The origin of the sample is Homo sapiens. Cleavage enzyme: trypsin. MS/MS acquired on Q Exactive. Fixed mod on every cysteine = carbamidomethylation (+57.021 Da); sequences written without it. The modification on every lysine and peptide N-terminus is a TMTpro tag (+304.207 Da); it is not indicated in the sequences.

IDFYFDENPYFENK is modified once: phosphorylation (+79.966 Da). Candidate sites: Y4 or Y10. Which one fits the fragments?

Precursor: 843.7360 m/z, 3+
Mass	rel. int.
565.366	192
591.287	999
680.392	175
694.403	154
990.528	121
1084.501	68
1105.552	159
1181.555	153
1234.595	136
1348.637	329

The modification must be on Y10, not on Y4, to fit y6 2+ at 591.287, b6 at 1105.552 and b8 at 1348.637. Site assignment: Y10 (IDFYFDENPY(ph)FENK).

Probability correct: 99%
Fragment assignments: 565.366 is y2 | 591.287 is y6 2+ | 680.392 is b3 | 694.403 is y3 | 990.528 is b5 | 1084.501 is y5 | 1105.552 is b6 | 1181.555 is y6 | 1234.595 is b7 | 1348.637 is b8